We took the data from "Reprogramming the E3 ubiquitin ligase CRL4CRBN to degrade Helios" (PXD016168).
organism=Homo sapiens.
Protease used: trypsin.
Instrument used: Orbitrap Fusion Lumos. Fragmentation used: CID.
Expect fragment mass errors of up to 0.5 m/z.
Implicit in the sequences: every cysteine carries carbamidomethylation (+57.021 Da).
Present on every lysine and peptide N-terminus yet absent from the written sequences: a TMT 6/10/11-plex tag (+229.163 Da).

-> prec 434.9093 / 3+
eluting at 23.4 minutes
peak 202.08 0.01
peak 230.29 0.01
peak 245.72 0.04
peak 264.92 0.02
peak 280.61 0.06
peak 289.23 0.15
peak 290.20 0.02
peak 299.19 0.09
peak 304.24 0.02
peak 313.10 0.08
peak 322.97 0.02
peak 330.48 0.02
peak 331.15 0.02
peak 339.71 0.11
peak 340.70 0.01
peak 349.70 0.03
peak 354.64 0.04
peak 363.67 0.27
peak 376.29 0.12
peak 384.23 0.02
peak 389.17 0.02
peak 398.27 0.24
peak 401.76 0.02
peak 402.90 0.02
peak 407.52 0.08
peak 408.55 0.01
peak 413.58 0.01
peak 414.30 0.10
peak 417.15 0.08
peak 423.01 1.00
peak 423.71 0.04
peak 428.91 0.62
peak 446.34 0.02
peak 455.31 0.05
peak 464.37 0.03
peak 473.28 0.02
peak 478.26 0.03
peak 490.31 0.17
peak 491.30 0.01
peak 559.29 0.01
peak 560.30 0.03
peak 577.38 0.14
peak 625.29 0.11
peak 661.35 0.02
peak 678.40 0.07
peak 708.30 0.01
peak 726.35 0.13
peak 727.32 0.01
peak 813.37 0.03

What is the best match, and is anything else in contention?
M(ox)TFTSNK
P(correct): 0.99
Not ruled out: -

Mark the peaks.
376.29 y1 | 490.31 y2 | 245.72 y2^2 | 577.38 y3 | 289.23 y3^2 | 678.40 y4 | 339.71 y4^2 | 478.26 b2 | 625.29 b3 | 726.35 b4 | 363.67 b4^2 | 813.37 b5 | 560.30 y3-NH3 | 354.64 b4-H2O^2 | 398.27 b5-H2O^2 | 428.91 p-H2O^3 | 491.30 y2+i | 727.32 b4+i

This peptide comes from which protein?
Putative cytosolic acyl coenzyme A thioester hydrolase-like (ACOT7L, Q6ZUV0), residues 218 to 224 (shared; other genes: 1).